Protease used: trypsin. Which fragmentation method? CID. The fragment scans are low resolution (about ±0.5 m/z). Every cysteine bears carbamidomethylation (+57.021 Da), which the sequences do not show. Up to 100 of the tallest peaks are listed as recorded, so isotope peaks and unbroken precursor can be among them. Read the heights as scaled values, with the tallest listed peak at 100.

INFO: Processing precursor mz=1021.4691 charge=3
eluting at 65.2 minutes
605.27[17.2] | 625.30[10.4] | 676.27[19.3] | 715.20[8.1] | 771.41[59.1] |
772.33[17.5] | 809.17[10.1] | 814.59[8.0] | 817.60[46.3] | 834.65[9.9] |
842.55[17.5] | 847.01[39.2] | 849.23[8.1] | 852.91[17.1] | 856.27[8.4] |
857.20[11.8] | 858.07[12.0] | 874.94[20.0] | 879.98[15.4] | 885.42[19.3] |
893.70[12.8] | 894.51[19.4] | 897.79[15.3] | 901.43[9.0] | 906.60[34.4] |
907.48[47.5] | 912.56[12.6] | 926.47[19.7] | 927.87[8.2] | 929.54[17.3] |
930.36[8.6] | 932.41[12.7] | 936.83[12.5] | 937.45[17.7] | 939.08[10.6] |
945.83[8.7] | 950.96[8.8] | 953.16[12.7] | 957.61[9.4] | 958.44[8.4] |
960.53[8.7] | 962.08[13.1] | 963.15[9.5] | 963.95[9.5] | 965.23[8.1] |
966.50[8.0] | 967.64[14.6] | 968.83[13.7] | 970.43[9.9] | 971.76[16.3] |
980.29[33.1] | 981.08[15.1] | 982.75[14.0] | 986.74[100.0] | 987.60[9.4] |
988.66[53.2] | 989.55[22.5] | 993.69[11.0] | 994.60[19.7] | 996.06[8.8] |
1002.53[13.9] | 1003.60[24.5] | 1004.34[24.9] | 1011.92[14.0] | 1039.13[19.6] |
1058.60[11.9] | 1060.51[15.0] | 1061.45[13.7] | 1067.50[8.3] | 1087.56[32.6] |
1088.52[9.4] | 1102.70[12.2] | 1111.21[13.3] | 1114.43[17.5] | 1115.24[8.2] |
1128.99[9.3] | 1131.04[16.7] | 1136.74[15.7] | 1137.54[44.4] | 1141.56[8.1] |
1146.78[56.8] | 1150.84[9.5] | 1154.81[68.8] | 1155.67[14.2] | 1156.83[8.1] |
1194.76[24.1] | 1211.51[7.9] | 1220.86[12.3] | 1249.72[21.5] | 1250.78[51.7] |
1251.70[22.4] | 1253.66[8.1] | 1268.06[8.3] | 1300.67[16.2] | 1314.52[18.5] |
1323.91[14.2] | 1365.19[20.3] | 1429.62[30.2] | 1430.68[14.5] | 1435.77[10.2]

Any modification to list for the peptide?
No reportable modification.

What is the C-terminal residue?
Arginine (R).

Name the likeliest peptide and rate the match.
FWEVICGEHGVDPTGQYTGSAPEQLER
Conf.: 99%

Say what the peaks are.
ion	m/z
y6	771.41
y7	842.55
y8	929.54
y10	1087.56
y15^2+	817.60
y16^2+	874.94
y18^2+	953.16
y22^2+	1194.76
y24^2+	1300.67
y25^2+	1365.19
b12	1429.62
b14^2+	814.59
b17^2+	988.66
b18^2+	1039.13
b19^2+	1067.50
b20^2+	1111.21
b21^2+	1146.78
y26-18^3+	966.50
b21-18^2+	1137.54
y13 or b26-18^2+	1435.77
y6 iso1	772.33
y8 iso1	930.36
y10 iso1	1088.52
b12 iso1	1430.68